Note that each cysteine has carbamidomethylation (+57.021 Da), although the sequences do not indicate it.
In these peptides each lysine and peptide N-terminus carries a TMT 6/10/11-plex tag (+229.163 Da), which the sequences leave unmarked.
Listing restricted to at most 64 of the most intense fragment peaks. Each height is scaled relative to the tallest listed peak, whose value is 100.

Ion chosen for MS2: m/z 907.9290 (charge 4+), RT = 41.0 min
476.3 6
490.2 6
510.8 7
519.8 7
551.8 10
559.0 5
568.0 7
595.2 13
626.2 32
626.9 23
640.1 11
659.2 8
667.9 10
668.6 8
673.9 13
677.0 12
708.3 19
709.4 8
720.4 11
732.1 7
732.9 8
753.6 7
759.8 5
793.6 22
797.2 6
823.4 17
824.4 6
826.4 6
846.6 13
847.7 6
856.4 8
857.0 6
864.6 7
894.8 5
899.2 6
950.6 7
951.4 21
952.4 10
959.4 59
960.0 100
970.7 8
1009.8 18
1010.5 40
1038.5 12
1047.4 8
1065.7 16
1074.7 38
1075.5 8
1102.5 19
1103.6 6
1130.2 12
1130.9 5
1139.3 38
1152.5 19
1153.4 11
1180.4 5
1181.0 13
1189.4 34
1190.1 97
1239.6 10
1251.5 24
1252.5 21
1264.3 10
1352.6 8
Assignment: YSDLDQSNVTEETPEGEEHHPVADTENK
Confidence in the match: 0.99
Chemical formula: C147[13C]8H236N38[15N]2O60
Monoisotopic mass: 3627.6855 Da
Intensity explained: 59%
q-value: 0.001
Protein's organism: Homo sapiens
Precursor neutral mass: 3627.687 Da
Peptide ends: one end was not made by the enzyme
Order taken from the database: Y1-D3, P14-E15, G16-H19, P21-D24, T25-E26, N27-K28
Fragment ions:
y_2: 490.2
y_8++: 551.8
b_3: 595.2
b_9++: 626.2
y_15+++: 640.1
y_16+++: 673.9
b_4: 708.3
b_4 isotope: 709.4
y_4: 720.4
y_19+++: 793.6
b_5: 823.4
b_5 isotope: 824.4
y_13++: 846.6
b_13++: 856.4
b_6: 951.4
b_6 isotope: 952.4
y_15++: 959.4
y_16++: 1010.5
b_7: 1038.5
b_26+++: 1047.4
y_17-H2O++: 1065.7
y_17++: 1074.7
y_8: 1102.5
y_8 isotope: 1103.6
y_18-H2O++: 1130.2
y_18++: 1139.3
b_8: 1152.5
b_8 isotope: 1153.4
y_19++: 1189.4
y_9: 1239.6
b_9: 1251.5
b_9 isotope: 1252.5
b_20++: 1264.3
b_10: 1352.6

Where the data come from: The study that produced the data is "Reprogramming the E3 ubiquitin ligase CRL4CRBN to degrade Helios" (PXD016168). The sample under study is from Homo sapiens. Recorded for this sample: run type: fraction series; strain: Jurkat; material: cells; health: T-cell acute lymphoblastic leukemia cell line; time: 4 hours; tmt channels: vehicle (DMSO) x3, ALV1 1 µM, ALV2 1 µM; fraction: 1. Cleavage enzyme: trypsin. MS instrument: Orbitrap Fusion Lumos | fragmentation: CID. Low-resolution MS/MS; allow 0.5 m/z on fragment masses.